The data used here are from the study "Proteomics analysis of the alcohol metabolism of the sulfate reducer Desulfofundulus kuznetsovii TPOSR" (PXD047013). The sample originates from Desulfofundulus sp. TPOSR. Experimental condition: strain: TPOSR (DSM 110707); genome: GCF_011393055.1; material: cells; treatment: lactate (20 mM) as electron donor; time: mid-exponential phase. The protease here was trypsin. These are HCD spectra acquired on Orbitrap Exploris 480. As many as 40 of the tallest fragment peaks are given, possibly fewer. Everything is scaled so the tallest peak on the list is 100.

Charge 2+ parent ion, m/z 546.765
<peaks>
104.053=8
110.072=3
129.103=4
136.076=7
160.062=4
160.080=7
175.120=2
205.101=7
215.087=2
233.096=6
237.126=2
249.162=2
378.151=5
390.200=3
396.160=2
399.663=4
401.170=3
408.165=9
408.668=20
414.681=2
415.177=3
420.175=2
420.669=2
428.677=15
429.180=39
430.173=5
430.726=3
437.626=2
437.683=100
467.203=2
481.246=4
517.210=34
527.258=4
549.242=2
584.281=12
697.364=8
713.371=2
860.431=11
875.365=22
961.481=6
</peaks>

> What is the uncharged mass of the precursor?
M = (m/z − 1.00728) × 2 = 1091.515 Da.

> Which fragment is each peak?
imm. M: 104.05
imm. H: 110.07
imm. Y: 136.08
a2: 205.10
b2-H2O: 215.09
b2: 233.10
b3-H2O: 378.15
y4: 390.20
b3: 396.16
y9++: 481.25
y5: 527.26
y6: 584.28
y7: 697.36
y8: 860.43
y9: 961.48

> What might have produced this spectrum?
MTYIGHGGKE - 99%

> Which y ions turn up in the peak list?
y4, y5, y6, y7, y8 and y9.

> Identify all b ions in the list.
b2 and b3.